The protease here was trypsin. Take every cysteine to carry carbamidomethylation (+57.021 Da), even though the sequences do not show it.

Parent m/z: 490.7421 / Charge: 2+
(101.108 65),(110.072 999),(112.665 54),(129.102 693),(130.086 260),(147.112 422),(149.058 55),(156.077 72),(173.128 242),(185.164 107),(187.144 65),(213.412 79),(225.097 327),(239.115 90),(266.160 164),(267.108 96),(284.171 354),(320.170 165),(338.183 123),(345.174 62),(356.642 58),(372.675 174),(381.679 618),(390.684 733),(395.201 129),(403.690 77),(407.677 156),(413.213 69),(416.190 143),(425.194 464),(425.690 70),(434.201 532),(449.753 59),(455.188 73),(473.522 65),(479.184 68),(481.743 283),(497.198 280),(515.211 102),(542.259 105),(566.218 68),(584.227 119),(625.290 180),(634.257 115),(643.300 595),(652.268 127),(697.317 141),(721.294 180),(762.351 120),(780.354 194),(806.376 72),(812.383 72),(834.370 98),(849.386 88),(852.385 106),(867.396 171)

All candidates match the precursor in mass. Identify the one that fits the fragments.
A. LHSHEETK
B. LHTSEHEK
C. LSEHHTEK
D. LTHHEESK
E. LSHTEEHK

E

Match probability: 0.99
Assigned peaks: 101.108 -> immonium K, 110.072 -> immonium H, 129.102 -> y1-H2O, 130.086 -> y1-NH3, 147.112 -> y1, 173.128 -> a2, 225.097 -> internal SH, 239.115 -> internal HT, 266.160 -> y2-H2O, 267.108 -> internal EH, 284.171 -> y2, 320.170 -> b3-H2O, 338.183 -> b3, 381.679 -> y6-H2O 2+, 390.684 -> y6 2+, 395.201 -> y3-H2O, 413.213 -> y3, 425.194 -> y7-H2O 2+, 425.690 -> y7-NH3 2+, 434.201 -> y7 2+, 455.188 -> internal SHTE, 481.743 -> prec-H2O 2+, 497.198 -> internal HTEE, 542.259 -> y4, 625.290 -> y5-H2O, 643.300 -> y5, 697.317 -> b6, 762.351 -> y6-H2O, 780.354 -> y6, 806.376 -> a7, 834.370 -> b7, 849.386 -> y7-H2O, 867.396 -> y7